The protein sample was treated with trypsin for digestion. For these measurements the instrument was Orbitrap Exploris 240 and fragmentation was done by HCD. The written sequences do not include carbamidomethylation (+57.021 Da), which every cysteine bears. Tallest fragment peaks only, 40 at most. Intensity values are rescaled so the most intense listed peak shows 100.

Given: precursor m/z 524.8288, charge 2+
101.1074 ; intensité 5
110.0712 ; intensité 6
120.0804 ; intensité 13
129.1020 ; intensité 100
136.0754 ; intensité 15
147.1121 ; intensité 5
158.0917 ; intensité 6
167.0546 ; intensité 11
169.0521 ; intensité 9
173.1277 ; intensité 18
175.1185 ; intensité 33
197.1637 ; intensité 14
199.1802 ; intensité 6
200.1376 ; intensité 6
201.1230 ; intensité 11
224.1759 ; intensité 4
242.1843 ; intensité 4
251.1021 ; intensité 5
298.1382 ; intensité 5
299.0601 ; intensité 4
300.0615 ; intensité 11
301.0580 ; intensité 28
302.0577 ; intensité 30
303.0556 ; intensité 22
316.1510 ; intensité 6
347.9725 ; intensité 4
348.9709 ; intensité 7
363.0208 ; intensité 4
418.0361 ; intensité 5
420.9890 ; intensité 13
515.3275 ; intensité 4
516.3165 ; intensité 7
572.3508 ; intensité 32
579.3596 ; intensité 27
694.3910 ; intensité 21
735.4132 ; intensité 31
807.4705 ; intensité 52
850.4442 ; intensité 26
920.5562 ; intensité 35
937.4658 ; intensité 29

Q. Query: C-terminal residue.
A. Lysine, i.e. K.

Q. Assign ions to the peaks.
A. 147.1121 y1 | 694.3910 y5 | 807.4705 y6 | 920.5562 y7 | 242.1843 b2 | 129.1020 y1-H2O | 224.1759 b2-H2O | 101.1074 a1 | 516.3165 precursor-NH3^2 | 136.0754 imm(Y)

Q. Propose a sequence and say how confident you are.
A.
  KIIYRDLK [95%]

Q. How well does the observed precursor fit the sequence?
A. The calculated m/z comes out at 524.8293, for an error of -1.0 ppm.